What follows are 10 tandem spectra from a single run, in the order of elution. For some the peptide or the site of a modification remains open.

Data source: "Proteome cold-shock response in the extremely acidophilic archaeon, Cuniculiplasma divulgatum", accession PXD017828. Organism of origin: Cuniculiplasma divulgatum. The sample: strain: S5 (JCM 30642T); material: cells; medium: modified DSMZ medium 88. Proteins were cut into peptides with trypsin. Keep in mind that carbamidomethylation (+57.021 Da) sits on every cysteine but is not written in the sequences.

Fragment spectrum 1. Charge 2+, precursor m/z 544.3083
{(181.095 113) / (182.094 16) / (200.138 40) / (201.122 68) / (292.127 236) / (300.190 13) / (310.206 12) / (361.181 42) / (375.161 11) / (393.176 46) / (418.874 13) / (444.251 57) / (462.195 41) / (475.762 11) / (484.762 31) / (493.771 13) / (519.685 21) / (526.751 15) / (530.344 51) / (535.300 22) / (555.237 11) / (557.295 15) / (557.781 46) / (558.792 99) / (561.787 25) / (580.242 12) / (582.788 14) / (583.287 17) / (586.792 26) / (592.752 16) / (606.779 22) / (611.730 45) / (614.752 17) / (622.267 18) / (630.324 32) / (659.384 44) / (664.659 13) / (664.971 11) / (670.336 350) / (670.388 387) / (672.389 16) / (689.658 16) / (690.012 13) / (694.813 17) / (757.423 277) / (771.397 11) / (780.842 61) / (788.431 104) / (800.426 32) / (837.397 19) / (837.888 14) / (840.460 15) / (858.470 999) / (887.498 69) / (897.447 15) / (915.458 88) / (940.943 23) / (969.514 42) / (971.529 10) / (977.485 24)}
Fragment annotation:
- 530.344: y5
- 659.384: y6
- 788.431: y7
- 887.498: y8
- 444.251: y8++
- 201.122: b2
- 300.190: b3
- 771.397: y7-NH3
- 535.300: precursor-H2O++
What it could be:
#1 SLVEEGAVKR: low

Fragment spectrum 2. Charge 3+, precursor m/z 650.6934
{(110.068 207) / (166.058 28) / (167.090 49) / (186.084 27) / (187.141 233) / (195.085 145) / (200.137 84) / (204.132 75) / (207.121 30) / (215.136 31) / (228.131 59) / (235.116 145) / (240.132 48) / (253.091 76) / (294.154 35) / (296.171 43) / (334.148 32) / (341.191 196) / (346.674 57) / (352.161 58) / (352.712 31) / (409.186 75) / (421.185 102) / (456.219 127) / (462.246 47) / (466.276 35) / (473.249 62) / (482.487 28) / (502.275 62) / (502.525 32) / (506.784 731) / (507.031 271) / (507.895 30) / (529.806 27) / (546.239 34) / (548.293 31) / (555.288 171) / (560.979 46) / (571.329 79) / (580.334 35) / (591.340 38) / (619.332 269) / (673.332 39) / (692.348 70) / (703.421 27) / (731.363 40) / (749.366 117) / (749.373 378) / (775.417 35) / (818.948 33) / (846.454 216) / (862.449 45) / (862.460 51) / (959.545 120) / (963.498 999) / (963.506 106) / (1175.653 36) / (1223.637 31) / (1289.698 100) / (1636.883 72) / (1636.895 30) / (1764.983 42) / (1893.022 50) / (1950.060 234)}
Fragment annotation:
- 204.132: y2
- 341.191: y3
- 456.219: y4
- 555.288: y5
- 692.348: y6
- 346.674: y6++
- 749.366: y7
- 862.449: y8
- 963.498: y9
- 1175.653: y11
- 1289.698: y12
- 1636.895: y15
- 818.948: y15++
- 1764.983: y16
- 1893.022: y17
- 186.084: b2
- 548.293: b5
- 775.417: b7
- 731.363: y7-H2O
- 473.249: y9-H2O++
- 296.171: b3-H2O
- 1950.060: precursor
- 294.154: int(GHV)
- 352.161: int(HVD)
- 462.246: int(PHIN)
What it could be:
#1 GQKPHINLVTIGHVDHGK: high

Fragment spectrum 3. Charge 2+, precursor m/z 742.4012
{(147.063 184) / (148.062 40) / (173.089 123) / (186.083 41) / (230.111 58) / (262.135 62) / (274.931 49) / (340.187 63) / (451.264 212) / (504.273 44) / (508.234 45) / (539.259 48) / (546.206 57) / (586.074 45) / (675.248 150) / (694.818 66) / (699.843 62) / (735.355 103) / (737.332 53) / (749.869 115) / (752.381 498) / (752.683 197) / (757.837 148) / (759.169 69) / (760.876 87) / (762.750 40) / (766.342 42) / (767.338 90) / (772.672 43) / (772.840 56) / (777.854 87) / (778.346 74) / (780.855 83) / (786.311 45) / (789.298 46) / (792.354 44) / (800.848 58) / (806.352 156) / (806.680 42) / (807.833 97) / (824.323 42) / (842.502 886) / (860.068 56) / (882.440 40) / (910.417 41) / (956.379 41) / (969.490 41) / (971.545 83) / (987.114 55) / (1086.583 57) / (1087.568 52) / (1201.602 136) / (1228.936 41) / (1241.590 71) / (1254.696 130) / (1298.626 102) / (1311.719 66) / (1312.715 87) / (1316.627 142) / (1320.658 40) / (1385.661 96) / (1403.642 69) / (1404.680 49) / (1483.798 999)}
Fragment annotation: no ion series assigned
What it could be: unidentified

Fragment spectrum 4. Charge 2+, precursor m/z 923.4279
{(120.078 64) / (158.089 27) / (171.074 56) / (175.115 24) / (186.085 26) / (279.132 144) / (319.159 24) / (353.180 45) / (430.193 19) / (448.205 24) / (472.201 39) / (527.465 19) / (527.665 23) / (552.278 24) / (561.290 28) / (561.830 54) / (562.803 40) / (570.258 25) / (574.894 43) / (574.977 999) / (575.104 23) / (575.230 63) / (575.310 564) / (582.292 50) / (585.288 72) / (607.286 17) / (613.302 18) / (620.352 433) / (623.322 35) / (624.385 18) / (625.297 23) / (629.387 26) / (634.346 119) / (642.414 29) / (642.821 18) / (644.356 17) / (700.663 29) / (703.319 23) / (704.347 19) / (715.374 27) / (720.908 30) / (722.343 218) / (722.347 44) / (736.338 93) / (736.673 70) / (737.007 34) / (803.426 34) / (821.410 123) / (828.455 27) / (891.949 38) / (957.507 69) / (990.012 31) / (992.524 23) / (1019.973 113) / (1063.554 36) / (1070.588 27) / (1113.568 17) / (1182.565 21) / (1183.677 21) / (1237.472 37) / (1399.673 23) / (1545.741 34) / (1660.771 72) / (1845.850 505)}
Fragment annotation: no ion series assigned
What it could be: none found

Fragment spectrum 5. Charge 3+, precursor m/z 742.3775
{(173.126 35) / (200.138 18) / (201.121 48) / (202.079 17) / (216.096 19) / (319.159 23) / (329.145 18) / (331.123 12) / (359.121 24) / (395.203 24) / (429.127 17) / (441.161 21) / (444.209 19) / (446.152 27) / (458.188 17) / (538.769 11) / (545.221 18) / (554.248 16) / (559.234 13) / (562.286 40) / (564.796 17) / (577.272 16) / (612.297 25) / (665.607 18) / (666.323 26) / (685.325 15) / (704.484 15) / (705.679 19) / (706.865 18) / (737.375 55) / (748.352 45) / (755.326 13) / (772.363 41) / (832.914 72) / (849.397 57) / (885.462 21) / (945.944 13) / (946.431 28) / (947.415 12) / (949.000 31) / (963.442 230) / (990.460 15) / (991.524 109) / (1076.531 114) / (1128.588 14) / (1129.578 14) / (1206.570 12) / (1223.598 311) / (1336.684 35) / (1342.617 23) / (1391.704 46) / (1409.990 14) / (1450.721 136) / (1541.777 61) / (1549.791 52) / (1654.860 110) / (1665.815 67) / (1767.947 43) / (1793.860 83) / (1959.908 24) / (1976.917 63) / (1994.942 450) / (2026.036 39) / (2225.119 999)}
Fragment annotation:
- 395.203: y3
- 991.524: y9
- 1128.588: y10
- 564.796: y10++
- 706.865: y13++
- 1541.777: y14
- 1654.860: y15
- 1767.947: y16
- 949.000: y17++
- 2026.036: y18
- 329.145: b3
- 458.188: b4
- 666.323: b12++
- 441.161: b4-NH3
- 554.248: b5-NH3
- 2225.119: precursor
What it could be:
#1 QAEELLEQGVHPTVIAN(deam)GYR: medium

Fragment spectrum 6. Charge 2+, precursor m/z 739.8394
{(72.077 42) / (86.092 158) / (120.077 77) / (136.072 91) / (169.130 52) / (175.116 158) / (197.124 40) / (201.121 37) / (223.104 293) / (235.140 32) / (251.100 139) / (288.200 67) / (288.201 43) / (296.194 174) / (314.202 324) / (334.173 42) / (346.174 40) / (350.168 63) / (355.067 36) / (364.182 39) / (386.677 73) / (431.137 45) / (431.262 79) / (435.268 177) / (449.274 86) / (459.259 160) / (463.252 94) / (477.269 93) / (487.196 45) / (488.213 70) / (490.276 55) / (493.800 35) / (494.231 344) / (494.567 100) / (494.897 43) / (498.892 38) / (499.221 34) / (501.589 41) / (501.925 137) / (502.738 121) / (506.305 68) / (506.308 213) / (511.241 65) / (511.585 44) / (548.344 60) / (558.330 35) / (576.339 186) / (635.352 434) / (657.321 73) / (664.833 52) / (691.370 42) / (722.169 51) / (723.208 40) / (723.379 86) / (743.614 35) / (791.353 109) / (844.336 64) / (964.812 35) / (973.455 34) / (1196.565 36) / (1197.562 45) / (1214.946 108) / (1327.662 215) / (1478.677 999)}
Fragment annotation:
- 175.116: y1
- 288.201: y2
- 435.268: y3
- 506.308: y4
- 635.352: y5
- 314.202: b3
- 477.269: b4
- 576.339: b5
- 691.370: b6
- 844.336: b7
- 296.194: b3-H2O
- 459.259: b4-H2O
- 558.330: b5-H2O
- 449.274: a4
- 548.344: a5
- 1478.677: precursor
- 350.168: int(SYV)
- 463.252: int(LSYV)
What it could be:
#1 LLSYVDDEAFIR with a calcium ion in place of two protons (+37.947 Da) (unlocalised): fairly high

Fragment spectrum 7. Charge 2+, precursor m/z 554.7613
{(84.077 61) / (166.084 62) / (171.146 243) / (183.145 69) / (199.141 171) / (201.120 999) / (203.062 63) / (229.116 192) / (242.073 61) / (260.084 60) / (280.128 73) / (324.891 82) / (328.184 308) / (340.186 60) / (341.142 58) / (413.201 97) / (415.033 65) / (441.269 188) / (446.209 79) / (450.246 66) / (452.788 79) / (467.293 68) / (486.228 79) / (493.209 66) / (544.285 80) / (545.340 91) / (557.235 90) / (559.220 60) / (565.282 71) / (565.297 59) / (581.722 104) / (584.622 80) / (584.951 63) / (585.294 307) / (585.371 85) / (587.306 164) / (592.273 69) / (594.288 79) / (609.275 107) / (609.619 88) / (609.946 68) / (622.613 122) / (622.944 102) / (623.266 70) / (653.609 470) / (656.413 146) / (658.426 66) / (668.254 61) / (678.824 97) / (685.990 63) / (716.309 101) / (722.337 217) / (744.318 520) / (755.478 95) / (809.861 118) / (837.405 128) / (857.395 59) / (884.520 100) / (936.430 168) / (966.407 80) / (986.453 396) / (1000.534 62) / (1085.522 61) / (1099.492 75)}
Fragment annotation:
- 166.084: y1
- 280.128: y2
- 203.062: b2
- 716.309: b7
What it could be:
#1 SDSSPIEINF: low

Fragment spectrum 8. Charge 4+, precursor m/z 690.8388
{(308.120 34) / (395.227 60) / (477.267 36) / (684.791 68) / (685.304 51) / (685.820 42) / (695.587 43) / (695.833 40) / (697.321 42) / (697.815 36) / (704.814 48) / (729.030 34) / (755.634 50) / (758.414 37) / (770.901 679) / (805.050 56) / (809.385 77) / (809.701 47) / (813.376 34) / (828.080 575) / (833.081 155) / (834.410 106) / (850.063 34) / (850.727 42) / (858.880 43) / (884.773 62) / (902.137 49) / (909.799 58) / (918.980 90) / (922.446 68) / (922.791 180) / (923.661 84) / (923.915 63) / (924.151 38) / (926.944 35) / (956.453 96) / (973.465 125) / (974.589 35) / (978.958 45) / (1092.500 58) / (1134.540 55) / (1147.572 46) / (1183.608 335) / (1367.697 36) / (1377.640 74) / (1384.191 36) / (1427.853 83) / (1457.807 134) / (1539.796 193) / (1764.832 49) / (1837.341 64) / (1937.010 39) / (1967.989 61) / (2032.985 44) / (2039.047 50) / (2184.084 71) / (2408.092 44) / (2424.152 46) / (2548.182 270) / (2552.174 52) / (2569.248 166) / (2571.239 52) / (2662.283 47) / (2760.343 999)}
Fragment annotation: no ion series assigned
What it could be: unassigned

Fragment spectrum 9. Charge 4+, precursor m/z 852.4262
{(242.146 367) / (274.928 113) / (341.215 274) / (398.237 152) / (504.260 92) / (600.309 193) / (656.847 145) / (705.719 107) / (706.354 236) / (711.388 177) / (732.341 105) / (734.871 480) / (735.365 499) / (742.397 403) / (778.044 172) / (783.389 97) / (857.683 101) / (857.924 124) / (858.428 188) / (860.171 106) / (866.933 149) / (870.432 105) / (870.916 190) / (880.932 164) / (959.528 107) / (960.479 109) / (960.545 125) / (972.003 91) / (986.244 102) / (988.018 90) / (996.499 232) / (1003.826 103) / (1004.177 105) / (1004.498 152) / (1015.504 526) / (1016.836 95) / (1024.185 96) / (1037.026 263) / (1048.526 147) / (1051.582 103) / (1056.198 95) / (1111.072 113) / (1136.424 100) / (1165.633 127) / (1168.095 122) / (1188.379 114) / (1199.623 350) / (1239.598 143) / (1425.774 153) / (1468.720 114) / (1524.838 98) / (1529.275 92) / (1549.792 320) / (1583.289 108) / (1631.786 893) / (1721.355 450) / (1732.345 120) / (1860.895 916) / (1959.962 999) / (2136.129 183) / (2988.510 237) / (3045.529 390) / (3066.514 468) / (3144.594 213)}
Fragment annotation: no ion series assigned
What it could be: unidentified

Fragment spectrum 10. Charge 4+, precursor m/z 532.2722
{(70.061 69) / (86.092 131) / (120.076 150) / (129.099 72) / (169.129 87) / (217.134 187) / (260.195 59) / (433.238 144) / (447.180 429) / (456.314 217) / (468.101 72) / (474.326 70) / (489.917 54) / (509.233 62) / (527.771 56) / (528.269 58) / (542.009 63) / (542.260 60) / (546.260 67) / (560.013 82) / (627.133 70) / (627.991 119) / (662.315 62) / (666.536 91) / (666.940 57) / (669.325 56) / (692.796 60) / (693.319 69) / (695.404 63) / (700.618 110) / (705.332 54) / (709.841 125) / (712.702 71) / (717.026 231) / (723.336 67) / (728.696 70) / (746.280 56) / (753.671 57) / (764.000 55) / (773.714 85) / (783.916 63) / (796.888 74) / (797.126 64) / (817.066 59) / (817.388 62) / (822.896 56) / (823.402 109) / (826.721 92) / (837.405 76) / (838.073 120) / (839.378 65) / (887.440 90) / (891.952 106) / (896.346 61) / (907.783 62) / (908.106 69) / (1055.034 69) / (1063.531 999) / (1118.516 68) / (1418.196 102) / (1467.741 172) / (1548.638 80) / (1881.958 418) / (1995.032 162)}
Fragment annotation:
- 260.195: y2
- 474.326: y4
- 1467.741: y14
- 891.952: y17++
- 1881.958: y18
- 1995.032: y19
- 546.260: b5
- 456.314: y4-H2O
- 217.134: a2
- 527.771: precursor-H2O++++
What it could be:
#1 MLVDSIGDIIISNDGATILK + a calcium ion in place of two protons (+37.947 Da) (site open): very low